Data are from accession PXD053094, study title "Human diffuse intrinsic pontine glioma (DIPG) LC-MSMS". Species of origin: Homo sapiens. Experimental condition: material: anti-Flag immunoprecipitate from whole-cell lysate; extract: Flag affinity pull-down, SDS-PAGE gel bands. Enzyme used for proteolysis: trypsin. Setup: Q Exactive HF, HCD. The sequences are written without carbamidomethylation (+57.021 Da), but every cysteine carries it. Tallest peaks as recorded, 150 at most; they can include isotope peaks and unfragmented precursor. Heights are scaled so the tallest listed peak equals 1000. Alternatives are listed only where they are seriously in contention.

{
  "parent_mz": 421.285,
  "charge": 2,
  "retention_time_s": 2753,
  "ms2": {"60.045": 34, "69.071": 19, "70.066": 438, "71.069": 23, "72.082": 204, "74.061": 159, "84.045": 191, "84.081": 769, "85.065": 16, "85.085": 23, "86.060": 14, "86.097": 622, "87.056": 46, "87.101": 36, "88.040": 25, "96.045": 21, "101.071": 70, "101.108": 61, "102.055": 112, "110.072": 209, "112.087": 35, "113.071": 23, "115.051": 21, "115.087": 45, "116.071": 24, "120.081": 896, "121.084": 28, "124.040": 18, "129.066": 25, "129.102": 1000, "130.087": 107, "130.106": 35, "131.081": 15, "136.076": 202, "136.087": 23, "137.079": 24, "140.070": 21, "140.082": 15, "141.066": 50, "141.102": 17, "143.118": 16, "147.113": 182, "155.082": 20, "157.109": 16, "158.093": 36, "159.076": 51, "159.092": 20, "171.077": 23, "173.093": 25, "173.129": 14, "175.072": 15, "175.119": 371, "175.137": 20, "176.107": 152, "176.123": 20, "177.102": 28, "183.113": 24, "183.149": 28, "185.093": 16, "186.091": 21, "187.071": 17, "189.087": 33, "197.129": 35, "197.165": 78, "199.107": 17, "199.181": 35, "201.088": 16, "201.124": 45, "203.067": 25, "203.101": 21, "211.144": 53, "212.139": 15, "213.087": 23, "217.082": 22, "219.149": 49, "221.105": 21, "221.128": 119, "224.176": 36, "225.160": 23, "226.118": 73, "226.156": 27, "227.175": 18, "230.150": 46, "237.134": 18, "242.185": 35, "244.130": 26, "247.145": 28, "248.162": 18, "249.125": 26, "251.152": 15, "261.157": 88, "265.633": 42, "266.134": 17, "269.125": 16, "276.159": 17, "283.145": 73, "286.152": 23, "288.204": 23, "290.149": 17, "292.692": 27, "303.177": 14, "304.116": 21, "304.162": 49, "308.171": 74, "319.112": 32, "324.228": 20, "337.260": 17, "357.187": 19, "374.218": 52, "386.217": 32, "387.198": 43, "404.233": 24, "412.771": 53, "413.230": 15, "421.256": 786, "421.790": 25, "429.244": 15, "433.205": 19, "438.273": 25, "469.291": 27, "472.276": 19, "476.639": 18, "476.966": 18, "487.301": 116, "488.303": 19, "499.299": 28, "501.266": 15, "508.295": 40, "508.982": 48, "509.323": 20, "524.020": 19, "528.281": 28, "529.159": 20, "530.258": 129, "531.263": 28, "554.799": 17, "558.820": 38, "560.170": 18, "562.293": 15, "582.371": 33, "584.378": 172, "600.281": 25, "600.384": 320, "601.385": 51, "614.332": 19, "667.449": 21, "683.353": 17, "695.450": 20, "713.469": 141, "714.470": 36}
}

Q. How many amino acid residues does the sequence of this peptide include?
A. A total of 7 residues.

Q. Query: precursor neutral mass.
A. Subtract 1.00728 from the m/z and multiply the result by 2: 840.555 Da.

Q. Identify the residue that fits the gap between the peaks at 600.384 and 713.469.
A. Subtraction gives 113.085, which matches the residue mass of leucine or isoleucine (L/I) (113.084).

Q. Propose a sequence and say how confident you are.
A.
1. KLLLAQR, 0.98

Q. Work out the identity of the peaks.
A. 175.119 y1; 303.177 y2; 374.218 y3; 487.301 y4; 600.384 y5; 713.469 y6; 242.185 b2; 667.449 b6; 157.109 y1-18; 158.093 y1-17; 286.152 y2-17; 357.187 y3-17; 469.291 y4-18; 224.176 b2-18; 225.160 b2-17; 337.260 b3-18; 101.108 a1; 412.771 p-17^2; 84.045 immonium Q-17; 84.081 immonium K-17; 86.097 immonium L/I; 101.071 immonium Q; 112.087 immonium R-17; 85.085 immonium K-17+i; 87.101 immonium L/I+i; 176.123 y1+i; 488.303 y4+i; 601.385 y5+i; 714.470 y6+i

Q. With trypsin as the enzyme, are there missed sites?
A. n = 1; after K1.

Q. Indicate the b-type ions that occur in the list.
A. b2 and b6.

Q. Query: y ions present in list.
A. y1, y2, y3, y4, y5 and y6.

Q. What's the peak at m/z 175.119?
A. The identity of the m/z 175.119 peak is y1: the last residue (R), charge 1+.